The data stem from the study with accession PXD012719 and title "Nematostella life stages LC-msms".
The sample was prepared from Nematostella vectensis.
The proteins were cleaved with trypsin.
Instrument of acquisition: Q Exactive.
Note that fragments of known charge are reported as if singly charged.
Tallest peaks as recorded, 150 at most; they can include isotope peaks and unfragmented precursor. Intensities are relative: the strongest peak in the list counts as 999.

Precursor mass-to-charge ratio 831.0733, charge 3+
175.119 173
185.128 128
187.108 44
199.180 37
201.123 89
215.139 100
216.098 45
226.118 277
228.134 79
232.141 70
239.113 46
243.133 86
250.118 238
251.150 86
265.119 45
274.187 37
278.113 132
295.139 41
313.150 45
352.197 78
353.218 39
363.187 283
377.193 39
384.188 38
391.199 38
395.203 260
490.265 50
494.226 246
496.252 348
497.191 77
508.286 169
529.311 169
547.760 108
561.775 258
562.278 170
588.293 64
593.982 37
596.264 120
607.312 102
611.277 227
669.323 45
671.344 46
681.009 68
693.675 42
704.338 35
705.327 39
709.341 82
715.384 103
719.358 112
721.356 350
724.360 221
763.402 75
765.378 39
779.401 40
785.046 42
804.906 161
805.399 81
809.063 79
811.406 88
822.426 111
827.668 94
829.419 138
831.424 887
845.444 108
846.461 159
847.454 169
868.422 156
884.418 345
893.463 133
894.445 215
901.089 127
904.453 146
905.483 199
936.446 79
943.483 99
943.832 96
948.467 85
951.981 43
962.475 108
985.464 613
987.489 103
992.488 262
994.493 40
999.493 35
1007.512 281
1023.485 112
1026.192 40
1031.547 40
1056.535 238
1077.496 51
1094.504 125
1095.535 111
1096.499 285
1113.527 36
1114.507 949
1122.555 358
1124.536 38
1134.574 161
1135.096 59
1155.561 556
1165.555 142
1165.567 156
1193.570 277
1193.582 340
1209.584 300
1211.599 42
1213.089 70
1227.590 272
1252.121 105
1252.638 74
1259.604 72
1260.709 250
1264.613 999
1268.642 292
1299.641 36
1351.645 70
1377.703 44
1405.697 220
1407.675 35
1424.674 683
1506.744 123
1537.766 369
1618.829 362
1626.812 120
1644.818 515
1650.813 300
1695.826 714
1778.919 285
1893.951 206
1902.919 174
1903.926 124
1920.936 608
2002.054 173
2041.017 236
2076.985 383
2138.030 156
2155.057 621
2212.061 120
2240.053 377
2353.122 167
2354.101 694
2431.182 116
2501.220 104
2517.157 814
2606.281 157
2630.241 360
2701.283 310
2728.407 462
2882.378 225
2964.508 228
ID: VSVGIHGEDIDAAIETYNLMSEK 0.99
Chemical formula: C107H171N27O39S | Explained intensity: 24% | Bonds covered: 13 of 22 | Protein match: Ribonucleoside-diphosphate reductase (NEMVEDRAFT_v1g158066, A7RFW8) | Order taken from the database: V1-S2, V3-E8, D9-I10, S21-K23
Labelled peaks: 1264.613 b13 | 1114.507 y9 | 985.464 y8 | 1122.555 b11 | 721.356 y6 | 884.418 y7 | 1193.582 b12 | 1209.584 y10-H2O | 1096.499 y9-H2O | 363.187 y3 | 1007.512 b10 | 1227.590 y10 | 561.775 b11^2 | 494.226 y4 | 562.278 b11^2 iso1 | 1094.504 y20-H2O^2 | 1506.744 b15 | 607.312 y5 | 1351.645 y12-H2O | 588.293 b12-H2O^2 | 1377.703 b14 | 187.108 b2 | 779.401 b8 | 391.199 int YNL | 999.493 b19^2